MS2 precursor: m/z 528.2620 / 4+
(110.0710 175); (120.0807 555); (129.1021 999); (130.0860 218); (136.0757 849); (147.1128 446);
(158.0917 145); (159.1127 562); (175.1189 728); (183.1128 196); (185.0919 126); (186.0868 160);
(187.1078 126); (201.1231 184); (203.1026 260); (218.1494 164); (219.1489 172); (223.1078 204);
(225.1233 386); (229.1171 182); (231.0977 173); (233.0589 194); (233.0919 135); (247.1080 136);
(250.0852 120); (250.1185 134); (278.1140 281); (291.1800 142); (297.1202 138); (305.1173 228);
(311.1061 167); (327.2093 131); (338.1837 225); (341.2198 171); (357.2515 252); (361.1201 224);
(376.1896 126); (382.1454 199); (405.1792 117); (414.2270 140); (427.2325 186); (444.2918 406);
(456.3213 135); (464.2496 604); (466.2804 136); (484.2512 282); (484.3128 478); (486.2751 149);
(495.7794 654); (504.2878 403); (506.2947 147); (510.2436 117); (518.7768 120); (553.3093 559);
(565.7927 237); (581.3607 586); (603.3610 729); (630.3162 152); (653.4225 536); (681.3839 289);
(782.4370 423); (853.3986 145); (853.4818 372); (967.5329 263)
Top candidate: KFVEVM[Oxidation]TEYNATQSKYR [very strong, 99%]
Formula: C93H144N24O30S | Theoretical neutral mass: 2109.0201 Da | Error: -0.6 ppm | Intensity explained: 31% | Bond coverage: 11 of 16 | From protein: Syntaxin-1B (STX1B, P61266) | Location: 125-141 | Organism: Homo sapiens | Stretches of unproven order: K1-E4, M6-T7, A11-T12
Assignments: 120.0807 [imm F] | 136.0757 [imm Y] | 158.0917 [y1-NH3] | 175.1189 [y1] | 338.1837 [y2] | 376.1896 [FVE internal] | 427.2325 [y7++] | 466.2804 [y3] | 484.2512 [y8++] | 486.2751 [b4-H2O] | 504.2878 [b4] | 553.3093 [y4] | 565.7927 [y9++] | 603.3610 [b5] | 630.3162 [y10++] | 681.3839 [y5]

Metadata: The biological source of the sample is Homo sapiens. Sample conditions: clinical group: histologically normal; time: adult; material: frontal cortex; extract: basic reversed-phase peptide fractionation; method: basic reversed-phase fractionation, LTQ Orbitrap Elite; fraction: 14. Peptides were produced with trypsin as the protease. How were the ions fragmented? By HCD.